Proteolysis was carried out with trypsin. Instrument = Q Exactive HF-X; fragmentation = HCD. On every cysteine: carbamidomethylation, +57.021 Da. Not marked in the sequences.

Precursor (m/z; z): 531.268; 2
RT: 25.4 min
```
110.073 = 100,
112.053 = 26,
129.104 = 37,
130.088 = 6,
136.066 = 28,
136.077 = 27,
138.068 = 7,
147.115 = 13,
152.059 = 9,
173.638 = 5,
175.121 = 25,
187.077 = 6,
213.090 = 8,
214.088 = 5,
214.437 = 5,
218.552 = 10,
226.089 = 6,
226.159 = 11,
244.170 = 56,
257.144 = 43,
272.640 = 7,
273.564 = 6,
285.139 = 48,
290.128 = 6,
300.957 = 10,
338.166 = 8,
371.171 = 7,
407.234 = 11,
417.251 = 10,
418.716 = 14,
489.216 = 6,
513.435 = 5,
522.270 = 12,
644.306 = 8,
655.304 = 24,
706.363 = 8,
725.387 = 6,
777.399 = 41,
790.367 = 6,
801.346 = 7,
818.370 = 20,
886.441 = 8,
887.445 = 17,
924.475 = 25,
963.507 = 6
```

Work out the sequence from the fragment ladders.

The precursor has m/z 531.268 and charge 2+, which gives a neutral mass of 1060.521 Da.

y series, C-terminal residue first, counted from water plus a proton (19.018):
y1 147.115: +128.097 = K
y2 244.170: +97.055 = P
y3 407.234: +163.064 = Y
y? 706.363: +299.129 = a stretch of undetermined residues
y? 777.399: +71.036 = A
y? 924.475: +147.076 = F
Last y ion to whole peptide (MH+): 137.05 = H

b series, read from the N-terminus, beginning at a proton (1.007):
b2 285.139: +284.132 = possibly F + H (order not shown)
b? 655.304: +370.165 = a stretch of undetermined residues
b? 818.370: +163.066 = Y
Difference between MH+ less water and the last b ion: 225.15 = possibly K + P (order not shown)

The steps fix HFA[299.129]YPK, where a mass stands for residues that they leave open.

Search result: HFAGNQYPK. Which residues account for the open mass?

The gap of 299.129 is GNQ, calculated 299.123.
Whole peptide: calculated 1060.509 Da, measured 1060.521.

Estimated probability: 0.99
Fragment matches: 110.073: immonium H; 129.104: y1-18; 130.088: y1-17; 136.077: immonium Y; 147.115: y1; 226.159: y2-18; 244.170: y2; 257.144: a2; 285.139: b2; 338.166: b3-18; 371.171: internal AGNQ; 407.234: y3; 522.270: precursor-18^2; 655.304: b6; 706.363: y6; 777.399: y7; 801.346: b7-17; 818.370: b7; 924.475: y8